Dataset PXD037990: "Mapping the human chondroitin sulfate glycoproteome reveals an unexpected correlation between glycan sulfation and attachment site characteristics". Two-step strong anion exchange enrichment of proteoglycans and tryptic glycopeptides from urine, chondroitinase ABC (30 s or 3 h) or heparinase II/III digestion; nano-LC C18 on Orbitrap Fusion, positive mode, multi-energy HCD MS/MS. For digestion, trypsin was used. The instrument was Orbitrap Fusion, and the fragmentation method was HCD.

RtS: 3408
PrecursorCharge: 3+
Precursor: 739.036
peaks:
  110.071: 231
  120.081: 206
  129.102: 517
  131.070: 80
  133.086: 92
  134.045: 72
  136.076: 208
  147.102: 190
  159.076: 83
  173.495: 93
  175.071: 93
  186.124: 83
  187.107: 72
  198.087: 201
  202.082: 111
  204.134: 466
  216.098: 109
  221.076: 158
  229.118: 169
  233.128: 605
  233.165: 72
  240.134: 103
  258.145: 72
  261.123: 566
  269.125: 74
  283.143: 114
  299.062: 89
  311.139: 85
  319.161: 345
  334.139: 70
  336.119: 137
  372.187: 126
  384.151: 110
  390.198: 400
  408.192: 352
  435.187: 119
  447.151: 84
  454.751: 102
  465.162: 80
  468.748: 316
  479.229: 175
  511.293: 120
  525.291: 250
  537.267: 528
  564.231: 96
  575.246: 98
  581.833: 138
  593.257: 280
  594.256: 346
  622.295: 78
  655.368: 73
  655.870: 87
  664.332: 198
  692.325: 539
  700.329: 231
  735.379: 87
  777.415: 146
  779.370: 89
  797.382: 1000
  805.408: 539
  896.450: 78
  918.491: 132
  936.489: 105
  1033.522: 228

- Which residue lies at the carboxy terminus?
  Lysine [K].

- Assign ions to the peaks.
  * 204.134 = y2 +GK
* 319.161 = y3 +D
* 390.198 = y4 +A
* 537.267 = y5 +F
* 700.329 = y6 +Y
* 797.382 = y7 +P
* 896.450 = y8 +V
* 258.145 = b2 +KE
* 593.257 = b5 +GYD
* 692.325 = b6 +V
* 805.408 = b7 +I
* 918.491 = b8 +L
* 1033.522 = b9 +D
* 129.102 = y1-H2O
* 186.124 = y2-H2O
* 187.107 = y2-NH3
* 372.187 = y4-H2O
* 779.370 = y7-H2O
* 240.134 = b2-H2O
* 575.246 = b5-H2O
* 664.332 = a6
* 777.415 = a7
* 198.087 = internal NT-H2O
* 216.098 = internal NT
* 229.118 = internal LD
* 233.128 = internal PY-CO
* 261.123 = internal PY
* 283.143 = internal YF-CO
* 311.139 = internal YF
* 334.139 = internal FAD
* 336.119 = internal GYD
* 408.192 = internal PYF
* 435.187 = internal GYDV
* 465.162 = internal EGYD
* 479.229 = internal PYFA
* 594.256 = internal PYFAD
* 120.081 = imm F
* 136.076 = imm Y

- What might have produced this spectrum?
  KEGYDVILDANTVPYFADGK 99%

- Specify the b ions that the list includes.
  b2, b5, b6, b7, b8 and b9.

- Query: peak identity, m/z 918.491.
  For m/z 918.491, the assignment is b8: the first 8 residues (KEGYDVIL), charge 1+.